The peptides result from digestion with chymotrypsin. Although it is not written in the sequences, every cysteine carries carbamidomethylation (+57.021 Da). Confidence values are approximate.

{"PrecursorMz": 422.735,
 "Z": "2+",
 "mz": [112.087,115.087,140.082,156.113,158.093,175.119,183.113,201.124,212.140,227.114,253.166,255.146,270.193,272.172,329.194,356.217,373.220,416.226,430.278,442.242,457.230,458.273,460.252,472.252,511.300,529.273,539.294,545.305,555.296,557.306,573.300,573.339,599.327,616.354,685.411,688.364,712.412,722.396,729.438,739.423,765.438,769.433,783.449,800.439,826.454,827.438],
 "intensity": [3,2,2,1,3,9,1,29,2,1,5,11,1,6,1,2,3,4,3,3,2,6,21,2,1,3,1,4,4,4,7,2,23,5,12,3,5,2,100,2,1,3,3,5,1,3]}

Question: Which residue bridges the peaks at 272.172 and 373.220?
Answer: That is a gap of 101.048, so it matches threonine (T) (residue mass 101.048).

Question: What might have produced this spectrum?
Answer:
#1 DIRSTPR | almost certain, 99%

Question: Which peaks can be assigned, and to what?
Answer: 112.087 -> R-NH3 immonium, 158.093 -> y1-NH3, 175.119 -> y1, 201.124 -> a2, 255.146 -> y2-NH3, 270.193 -> int(IR), 272.172 -> y2, 356.217 -> y6-H2O++, 373.220 -> y3, 442.242 -> y4-H2O, 458.273 -> int(IRST), 460.252 -> y4, 472.252 -> b4, 545.305 -> a5, 573.300 -> b5, 599.327 -> y5-NH3, 616.354 -> y5, 712.412 -> y6-NH3, 729.438 -> y6

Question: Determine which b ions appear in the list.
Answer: b4 and b5.

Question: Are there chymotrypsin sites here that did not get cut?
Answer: Count: 0.

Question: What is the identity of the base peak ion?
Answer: The identity of the m/z 729.438 peak is y6: the last 6 residues (IRSTPR), charge 1+.

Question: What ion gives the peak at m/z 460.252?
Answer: That peak, m/z 460.252, is y4: the last 4 residues (STPR), charge 1+.